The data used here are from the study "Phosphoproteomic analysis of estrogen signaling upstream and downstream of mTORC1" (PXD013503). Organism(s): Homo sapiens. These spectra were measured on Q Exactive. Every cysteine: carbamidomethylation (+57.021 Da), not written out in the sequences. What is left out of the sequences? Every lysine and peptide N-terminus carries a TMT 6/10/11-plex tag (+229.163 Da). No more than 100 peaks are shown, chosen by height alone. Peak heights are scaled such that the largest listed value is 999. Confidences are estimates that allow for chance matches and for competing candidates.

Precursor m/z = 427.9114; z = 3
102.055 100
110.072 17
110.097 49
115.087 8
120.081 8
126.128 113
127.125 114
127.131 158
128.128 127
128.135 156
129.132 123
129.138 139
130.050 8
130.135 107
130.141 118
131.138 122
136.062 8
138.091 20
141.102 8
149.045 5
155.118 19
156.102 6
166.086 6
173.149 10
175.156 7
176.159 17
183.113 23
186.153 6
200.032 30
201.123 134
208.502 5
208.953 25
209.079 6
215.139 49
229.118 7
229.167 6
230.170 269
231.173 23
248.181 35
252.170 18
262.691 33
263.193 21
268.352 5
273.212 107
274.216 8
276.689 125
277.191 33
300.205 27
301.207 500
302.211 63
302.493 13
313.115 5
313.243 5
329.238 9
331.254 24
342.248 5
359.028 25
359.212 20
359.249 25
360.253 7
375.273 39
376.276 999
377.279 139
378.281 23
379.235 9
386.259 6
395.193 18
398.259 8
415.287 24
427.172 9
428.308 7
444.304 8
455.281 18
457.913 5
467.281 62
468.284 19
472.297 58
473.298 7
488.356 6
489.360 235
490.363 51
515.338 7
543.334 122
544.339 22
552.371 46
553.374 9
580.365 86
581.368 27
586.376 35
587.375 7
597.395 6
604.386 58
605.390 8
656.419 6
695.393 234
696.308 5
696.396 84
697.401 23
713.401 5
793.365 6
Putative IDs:
1) APS[Phospho]LDIK (0.99)
Modified residues: phosphorylation on S3
Formula: C49[13C]8H99N10[15N]2O18P
Share of listed intensity explained: 77%
Protein: Neuroblast differentiation-associated protein AHNAK (AHNAK, Q09666)
Protein positions: 3324-3330
Residues whose order the peaks leave open: S3-L4
Assigned peaks: 126.128 reporter ion, 127.125 reporter ion, 127.131 reporter ion, 128.128 reporter ion, 128.135 reporter ion, 129.132 reporter ion, 129.138 reporter ion, 130.135 reporter ion, 130.141 reporter ion, 131.138 reporter ion, 201.123 int(LD-CO), 229.118 int(LD), 230.170 whole tag, 231.173 whole tag isotope, 273.212 a1, 274.216 a1 isotope, 301.207 b1, 302.211 b1 isotope, 376.276 y1, 377.279 y1 isotope, 378.281 y1 2nd isotope, 398.259 b2, 467.281 b3-H3PO4, 468.284 b3-H3PO4 isotope, 489.360 y2, 490.363 y2 isotope, 580.365 b4-H3PO4, 581.368 b4-H3PO4 isotope, 586.376 y3-H2O, 587.375 y3-H2O isotope, 604.386 y3, 605.390 y3 isotope, 695.393 b5-H3PO4, 696.396 b5-H3PO4 isotope, 697.401 b5-H3PO4 2nd isotope, 793.365 b5